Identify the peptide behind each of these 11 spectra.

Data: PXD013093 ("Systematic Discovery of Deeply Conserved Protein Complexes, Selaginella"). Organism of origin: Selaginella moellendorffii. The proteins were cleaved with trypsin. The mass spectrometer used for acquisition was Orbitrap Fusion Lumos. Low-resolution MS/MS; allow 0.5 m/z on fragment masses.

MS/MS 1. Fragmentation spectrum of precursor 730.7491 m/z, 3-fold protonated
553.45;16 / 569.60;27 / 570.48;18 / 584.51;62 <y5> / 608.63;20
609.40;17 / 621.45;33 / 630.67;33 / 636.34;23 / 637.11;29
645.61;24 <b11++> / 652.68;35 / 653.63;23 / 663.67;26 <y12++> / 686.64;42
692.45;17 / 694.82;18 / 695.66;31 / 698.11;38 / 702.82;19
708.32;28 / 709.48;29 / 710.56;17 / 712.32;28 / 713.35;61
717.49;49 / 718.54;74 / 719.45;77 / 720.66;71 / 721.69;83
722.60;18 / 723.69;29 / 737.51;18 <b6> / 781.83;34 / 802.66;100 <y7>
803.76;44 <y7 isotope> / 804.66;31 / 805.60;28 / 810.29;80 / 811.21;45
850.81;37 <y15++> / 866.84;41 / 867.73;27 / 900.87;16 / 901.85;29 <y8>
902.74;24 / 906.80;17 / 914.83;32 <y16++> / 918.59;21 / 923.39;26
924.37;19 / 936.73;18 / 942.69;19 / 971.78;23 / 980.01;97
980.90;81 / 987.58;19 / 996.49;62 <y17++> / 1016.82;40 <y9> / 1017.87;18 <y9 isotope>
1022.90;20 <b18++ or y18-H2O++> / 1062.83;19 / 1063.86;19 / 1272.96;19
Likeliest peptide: QAYQFVKPLVDVAFPIVQK
Posterior probability: 99%
Intensity explained: 23%
Bonds covered: 9 of 18
Protein: Rhodanese domain-containing protein (SELMODRAFT_445878, D8SM14)
Organism: Selaginella moellendorffii
Measured neutral mass: 2189.225 Da

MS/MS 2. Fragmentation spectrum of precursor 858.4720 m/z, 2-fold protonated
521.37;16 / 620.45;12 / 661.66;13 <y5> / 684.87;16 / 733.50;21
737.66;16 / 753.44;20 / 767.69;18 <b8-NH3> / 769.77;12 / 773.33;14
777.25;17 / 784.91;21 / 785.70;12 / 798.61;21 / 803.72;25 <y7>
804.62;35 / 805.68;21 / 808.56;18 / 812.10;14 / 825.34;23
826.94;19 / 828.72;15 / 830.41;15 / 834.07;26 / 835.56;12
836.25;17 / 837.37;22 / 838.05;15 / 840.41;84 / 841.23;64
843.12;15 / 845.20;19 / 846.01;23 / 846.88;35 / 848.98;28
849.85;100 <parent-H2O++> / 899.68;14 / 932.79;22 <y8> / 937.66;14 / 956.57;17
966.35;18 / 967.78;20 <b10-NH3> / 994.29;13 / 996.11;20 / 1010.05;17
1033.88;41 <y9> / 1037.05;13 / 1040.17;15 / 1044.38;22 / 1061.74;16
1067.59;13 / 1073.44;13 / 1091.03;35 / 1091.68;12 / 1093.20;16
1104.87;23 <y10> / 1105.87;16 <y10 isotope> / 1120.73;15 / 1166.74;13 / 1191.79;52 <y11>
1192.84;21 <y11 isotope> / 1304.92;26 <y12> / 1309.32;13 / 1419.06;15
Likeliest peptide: QAVILSATEAAEMILR
Posterior probability: 90%
Intensity explained: 27%
Bonds covered: 7 of 15
Measured neutral mass: 1714.929 Da

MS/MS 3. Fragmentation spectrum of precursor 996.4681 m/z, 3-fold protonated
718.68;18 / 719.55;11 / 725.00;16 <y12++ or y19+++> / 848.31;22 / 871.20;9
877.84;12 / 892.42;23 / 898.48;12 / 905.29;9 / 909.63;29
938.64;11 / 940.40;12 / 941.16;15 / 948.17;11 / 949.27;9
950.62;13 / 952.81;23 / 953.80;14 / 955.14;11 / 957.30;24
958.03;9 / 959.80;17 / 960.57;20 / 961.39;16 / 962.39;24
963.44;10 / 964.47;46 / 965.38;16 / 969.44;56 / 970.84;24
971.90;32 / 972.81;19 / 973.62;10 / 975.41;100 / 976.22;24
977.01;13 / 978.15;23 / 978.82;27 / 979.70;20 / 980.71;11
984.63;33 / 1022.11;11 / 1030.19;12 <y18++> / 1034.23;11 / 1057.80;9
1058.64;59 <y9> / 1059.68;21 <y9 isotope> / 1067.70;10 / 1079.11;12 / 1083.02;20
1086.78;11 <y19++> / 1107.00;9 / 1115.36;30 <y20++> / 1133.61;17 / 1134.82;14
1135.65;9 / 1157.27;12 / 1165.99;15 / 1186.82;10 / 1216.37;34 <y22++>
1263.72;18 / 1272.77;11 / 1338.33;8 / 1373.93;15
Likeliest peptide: ELADQTTGLNKPAAEM(ox)DKPAEAQEEER
Posterior probability: 90%
Intensity explained: 15%
Bonds covered: 5 of 26
Protein: Uncharacterized protein (SELMODRAFT_443333, D8S0I6)
Organism: Selaginella moellendorffii
Measured neutral mass: 2986.382 Da

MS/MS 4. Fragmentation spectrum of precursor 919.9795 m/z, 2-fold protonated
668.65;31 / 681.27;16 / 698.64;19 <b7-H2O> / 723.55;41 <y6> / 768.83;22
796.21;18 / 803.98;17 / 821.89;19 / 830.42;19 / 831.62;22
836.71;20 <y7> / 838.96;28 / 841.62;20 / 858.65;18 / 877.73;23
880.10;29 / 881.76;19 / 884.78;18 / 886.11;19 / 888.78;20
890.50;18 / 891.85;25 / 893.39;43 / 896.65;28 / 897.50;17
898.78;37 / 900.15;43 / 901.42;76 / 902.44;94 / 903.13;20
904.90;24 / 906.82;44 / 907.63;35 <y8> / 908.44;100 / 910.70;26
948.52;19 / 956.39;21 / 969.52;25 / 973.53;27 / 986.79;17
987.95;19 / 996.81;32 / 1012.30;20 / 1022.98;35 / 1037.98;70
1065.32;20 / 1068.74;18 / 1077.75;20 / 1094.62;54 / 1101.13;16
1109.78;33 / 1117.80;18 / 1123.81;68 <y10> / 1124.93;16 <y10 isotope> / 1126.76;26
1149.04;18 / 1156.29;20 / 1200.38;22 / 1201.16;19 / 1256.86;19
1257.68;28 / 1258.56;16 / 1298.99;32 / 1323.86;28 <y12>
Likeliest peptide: TSLLTSITDALDFSQAR
Posterior probability: 90%
Intensity explained: 12%
Bonds covered: 5 of 16
Measured neutral mass: 1837.944 Da

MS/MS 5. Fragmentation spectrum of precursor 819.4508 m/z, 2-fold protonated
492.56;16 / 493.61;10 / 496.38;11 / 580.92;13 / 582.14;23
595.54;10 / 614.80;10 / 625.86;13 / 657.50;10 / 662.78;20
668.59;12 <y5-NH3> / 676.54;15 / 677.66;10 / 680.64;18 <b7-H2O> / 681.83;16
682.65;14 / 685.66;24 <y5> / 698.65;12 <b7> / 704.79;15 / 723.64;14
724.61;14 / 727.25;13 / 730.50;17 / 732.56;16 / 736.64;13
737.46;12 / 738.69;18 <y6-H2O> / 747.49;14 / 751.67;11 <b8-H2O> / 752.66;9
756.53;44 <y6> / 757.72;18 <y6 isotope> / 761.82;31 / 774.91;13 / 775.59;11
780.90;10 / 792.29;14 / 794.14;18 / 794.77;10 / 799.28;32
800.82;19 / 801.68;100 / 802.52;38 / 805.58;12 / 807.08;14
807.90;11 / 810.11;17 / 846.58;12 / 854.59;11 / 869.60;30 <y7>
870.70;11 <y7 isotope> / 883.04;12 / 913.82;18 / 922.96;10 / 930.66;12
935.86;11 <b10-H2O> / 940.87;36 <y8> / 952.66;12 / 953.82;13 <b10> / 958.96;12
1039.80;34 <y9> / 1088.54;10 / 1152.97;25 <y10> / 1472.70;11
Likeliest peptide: SSTPLLVAIADTFFR
Posterior probability: 99%
Intensity explained: 28%
Bonds covered: 6 of 14
Measured neutral mass: 1636.887 Da

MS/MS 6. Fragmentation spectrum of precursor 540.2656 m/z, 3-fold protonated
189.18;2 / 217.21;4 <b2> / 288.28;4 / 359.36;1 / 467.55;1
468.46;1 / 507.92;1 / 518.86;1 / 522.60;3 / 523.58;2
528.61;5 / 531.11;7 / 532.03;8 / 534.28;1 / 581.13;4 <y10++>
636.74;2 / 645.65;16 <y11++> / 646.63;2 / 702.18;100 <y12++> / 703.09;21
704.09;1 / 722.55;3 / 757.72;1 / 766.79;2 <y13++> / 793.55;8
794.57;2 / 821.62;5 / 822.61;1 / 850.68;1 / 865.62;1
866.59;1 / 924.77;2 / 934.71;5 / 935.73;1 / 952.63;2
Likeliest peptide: SELENLTDKPSEEK
Posterior probability: 99%
Intensity explained: 57%
Bonds covered: 4 of 13
Protein: Uncharacterized protein (SELMODRAFT_443333, D8S0I6)
Organism: Selaginella moellendorffii
Measured neutral mass: 1617.775 Da

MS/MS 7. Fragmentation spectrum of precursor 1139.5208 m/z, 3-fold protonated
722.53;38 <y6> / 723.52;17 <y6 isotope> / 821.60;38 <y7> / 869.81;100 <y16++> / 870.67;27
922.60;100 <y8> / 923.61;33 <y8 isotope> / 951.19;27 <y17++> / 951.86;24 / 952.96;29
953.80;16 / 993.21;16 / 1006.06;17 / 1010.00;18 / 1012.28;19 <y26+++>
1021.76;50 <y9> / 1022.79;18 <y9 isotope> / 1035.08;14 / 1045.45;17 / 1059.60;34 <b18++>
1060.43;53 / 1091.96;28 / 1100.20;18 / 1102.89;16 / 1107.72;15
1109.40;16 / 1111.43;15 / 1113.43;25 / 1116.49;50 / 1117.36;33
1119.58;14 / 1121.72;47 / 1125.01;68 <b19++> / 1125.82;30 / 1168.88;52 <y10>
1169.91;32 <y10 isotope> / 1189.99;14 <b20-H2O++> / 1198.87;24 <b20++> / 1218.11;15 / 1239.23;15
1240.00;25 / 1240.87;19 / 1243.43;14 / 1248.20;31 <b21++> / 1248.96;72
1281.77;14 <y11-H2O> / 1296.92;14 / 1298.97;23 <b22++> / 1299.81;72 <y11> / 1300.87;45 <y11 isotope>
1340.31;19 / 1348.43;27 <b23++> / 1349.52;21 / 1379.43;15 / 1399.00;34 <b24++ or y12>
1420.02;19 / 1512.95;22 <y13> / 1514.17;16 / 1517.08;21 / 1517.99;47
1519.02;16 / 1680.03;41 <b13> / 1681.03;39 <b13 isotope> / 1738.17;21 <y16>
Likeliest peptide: GYYPVWQHLENEYPGANVMFVTVTDDESR
Posterior probability: 90%
Intensity explained: 54%
Bonds covered: 10 of 28
Measured neutral mass: 3415.541 Da

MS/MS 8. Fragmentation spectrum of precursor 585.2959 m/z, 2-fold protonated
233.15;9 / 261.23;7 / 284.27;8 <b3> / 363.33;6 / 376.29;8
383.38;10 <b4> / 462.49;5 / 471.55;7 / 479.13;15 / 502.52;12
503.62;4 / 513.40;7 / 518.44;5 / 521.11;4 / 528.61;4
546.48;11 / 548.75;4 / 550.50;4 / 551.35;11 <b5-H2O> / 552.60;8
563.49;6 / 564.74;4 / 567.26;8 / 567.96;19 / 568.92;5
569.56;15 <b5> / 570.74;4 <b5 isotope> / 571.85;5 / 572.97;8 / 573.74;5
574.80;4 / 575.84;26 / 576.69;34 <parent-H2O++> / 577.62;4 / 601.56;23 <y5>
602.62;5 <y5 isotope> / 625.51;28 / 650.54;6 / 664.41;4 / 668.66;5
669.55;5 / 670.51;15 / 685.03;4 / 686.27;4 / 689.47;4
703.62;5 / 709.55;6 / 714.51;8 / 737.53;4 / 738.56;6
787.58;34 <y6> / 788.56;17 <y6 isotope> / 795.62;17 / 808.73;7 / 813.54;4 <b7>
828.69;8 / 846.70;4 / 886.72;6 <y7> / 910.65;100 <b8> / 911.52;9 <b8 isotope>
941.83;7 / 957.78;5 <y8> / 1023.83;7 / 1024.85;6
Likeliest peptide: DPAVWDEPLK
Posterior probability: 99%
Intensity explained: 43%
Bonds covered: 6 of 9
Measured neutral mass: 1168.577 Da

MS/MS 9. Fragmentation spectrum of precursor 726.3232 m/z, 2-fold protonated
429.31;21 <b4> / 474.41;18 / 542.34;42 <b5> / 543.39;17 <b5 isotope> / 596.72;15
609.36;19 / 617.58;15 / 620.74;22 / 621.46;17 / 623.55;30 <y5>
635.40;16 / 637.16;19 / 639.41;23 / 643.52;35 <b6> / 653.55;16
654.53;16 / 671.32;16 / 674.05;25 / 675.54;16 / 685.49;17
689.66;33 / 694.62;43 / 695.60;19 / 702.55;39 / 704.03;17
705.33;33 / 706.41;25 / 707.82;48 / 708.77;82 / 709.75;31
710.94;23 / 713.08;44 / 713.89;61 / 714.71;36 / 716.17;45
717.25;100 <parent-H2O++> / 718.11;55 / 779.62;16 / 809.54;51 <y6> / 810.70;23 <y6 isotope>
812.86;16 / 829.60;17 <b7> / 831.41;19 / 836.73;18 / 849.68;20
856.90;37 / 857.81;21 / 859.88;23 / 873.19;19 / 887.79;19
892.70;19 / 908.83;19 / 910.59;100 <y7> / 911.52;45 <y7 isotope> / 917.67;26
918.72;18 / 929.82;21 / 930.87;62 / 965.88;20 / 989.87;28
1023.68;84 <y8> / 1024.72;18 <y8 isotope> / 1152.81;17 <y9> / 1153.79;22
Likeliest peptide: DPSEITWDM(ox)VDK
Posterior probability: 99%
Intensity explained: 31%
Bonds covered: 5 of 11
Measured neutral mass: 1450.632 Da

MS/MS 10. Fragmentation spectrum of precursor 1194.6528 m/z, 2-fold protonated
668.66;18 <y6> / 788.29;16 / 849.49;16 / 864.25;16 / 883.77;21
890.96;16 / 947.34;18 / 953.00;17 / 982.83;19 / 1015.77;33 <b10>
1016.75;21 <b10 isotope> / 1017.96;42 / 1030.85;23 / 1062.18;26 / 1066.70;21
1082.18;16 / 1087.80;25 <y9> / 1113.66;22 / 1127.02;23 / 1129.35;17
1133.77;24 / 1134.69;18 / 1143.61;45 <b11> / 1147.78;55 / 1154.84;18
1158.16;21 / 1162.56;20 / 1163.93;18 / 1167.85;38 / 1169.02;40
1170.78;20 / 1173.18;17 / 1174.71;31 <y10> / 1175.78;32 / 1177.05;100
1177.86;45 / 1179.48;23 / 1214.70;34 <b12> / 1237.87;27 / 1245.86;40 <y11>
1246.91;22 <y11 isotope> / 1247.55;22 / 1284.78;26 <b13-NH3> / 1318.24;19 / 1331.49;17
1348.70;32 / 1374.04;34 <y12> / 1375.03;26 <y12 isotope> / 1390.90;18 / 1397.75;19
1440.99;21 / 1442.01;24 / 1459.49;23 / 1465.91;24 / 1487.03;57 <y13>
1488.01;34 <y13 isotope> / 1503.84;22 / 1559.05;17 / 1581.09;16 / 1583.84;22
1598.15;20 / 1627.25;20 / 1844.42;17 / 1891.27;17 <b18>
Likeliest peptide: IGIFDGGEILQASQQYGLLPIR
Posterior probability: 90%
Intensity explained: 28%
Bonds covered: 7 of 21
Protein: Transferrin-like domain-containing protein (SELMODRAFT_4055, D8SR60)
Organism: Selaginella moellendorffii
Measured neutral mass: 2387.291 Da

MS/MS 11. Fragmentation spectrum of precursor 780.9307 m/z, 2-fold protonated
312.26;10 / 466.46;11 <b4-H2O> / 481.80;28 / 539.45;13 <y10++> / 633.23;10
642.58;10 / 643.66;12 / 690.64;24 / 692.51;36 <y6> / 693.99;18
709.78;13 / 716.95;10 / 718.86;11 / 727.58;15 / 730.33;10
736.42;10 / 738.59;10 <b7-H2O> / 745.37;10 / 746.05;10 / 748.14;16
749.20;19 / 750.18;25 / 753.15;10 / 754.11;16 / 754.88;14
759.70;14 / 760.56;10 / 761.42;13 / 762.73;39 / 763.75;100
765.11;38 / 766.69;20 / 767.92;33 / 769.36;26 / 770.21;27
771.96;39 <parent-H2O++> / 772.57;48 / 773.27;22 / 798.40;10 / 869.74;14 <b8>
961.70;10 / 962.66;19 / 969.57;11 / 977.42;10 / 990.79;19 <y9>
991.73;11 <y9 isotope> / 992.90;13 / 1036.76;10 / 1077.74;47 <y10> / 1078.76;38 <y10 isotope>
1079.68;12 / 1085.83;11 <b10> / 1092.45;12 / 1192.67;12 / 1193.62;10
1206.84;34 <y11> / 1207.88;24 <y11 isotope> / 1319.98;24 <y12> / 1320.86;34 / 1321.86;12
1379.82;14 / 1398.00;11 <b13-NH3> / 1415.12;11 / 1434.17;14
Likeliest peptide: KLIESGQISEETVK
Posterior probability: 99%
Intensity explained: 27%
Bonds covered: 6 of 13
Measured neutral mass: 1559.847 Da